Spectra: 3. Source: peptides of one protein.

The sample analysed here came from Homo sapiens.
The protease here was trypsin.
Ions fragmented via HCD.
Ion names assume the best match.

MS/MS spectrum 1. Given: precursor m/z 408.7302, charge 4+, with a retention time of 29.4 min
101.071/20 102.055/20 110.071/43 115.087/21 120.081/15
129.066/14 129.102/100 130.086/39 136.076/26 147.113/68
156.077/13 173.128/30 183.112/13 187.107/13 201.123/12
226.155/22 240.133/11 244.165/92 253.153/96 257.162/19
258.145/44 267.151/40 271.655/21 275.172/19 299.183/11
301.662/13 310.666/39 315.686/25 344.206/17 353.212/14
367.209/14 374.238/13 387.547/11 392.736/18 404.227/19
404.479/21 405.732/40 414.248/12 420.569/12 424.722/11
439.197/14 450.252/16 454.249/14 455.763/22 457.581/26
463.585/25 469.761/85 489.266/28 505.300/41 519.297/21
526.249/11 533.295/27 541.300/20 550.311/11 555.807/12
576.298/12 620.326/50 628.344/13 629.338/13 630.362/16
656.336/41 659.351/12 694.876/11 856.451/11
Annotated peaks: y1 +K 147.113, y2 +P 244.165, y3^2 +E 187.107, y7^2 392.736, y8^2 +D 450.252, y10^2 +SI 550.311, b3 +AAR 299.183, b5 +PH 533.295, b5^2 267.151, b6 +S 620.326, b6^2 310.666, b7^2 +I 367.209, b8^2 +D 424.722, b11^3 +GRV 387.547, b12^3 +V 420.569, b13^2 +E 694.876, b13^3 463.585, y1-H2O 129.102, y1-NH3 130.086, y2-H2O 226.155, y10-H2O^2 541.300, b5-H2O^2 258.145, b6-H2O^2 301.662, a2 115.087, a5 505.300, parent-H2O^4 404.227, int SI-CO 173.128, int SI-H2O 183.112, int SI 201.123, imm E 102.055, imm H 110.071, parent-H2O^4 13C 404.479
Best match: AARPHSIDGRVVEPK
Reliability: high
Also possible: none

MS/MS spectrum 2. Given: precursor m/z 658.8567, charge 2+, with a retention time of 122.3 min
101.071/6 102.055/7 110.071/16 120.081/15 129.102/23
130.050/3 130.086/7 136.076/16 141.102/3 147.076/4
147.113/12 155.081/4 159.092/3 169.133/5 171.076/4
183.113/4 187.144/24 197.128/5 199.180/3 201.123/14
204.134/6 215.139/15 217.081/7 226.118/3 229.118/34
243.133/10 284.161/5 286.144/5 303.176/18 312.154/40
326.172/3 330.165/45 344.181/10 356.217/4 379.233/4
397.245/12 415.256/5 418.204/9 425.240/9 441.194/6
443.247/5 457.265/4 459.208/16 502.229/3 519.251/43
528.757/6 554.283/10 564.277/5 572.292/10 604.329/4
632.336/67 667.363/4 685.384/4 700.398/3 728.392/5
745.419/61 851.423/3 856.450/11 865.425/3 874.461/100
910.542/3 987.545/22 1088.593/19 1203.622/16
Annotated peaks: y1 +Q 147.076, y2 +R 303.176, y3 +D 418.204, y4 +T 519.251, y5 +I 632.336, y6 +I 745.419, y7 +E 874.461, y8 +I 987.545, y9 +T 1088.593, y10 +D 1203.622, b2 +ID 229.118, b3 +T 330.165, b4 +I 443.247, b5 +E 572.292, y1-NH3 130.050, y4-NH3 502.229, y6-NH3 728.392, y7-H2O 856.450, b3-H2O 312.154, b4-H2O 425.240, b5-H2O 554.283, b6-H2O 667.363, a2 201.123, a4 415.256, int TI-CO 187.144, int TI-H2O 197.128, int TI 215.139, int DT 217.081, int IE 243.133, int TIE-H2O 326.172, int TIE 344.181, int IEI 356.217, int TIEI 457.265, int DTIE 459.208, imm Q 101.071, imm E 102.055
Best match: IDTIEIITDRQ
Reliability: high
Also possible: none

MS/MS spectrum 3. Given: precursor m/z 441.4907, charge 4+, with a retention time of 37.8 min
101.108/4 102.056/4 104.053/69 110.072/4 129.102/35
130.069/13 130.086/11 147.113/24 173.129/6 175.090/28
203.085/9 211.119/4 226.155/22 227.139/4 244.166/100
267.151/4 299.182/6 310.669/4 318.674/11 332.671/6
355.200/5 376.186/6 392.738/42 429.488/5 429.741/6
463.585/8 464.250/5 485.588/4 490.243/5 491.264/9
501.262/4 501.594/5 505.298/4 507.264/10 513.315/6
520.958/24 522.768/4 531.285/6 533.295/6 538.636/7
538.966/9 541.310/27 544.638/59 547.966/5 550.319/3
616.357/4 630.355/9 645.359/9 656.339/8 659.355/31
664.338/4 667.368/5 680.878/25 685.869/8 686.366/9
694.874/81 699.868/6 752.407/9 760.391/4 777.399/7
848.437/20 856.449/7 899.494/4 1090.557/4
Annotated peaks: y1 +K 147.113, y2 +P 244.166, y7^2 392.738, y8 +D 899.494, y12^2 667.368, y14^3 +AR 520.958, y15^3 +A 544.638, b2 +MA 203.085, b6 664.338, b6^2 332.671, b7^2 +S 376.186, b9^2 +ID 490.243, b13^3 464.250, b14^2 +E 760.391, b14^3 507.264, y1-H2O 129.102, y1-NH3 130.086, y2-H2O 226.155, y2-NH3 227.139, y3-H2O 355.200, y10-H2O^2 541.310, a2 175.090, int AAR 299.182, imm K 101.108, imm E 102.056, imm M 104.053, imm H 110.072
Best match: MAARPHSIDGRVVEPK
Reliability: high
Also possible: none

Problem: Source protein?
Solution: Heterogeneous nuclear ribonucleoproteins A2/B1 (HNRNPA2B1, P22626).

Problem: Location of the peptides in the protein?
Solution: MAARPHSIDGRVVEPK (79-94), AARPHSIDGRVVEPK (80-94), IDTIEIITDRQ (138-148).

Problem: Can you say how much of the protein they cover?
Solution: That is 27 of 353 residues, so 8%.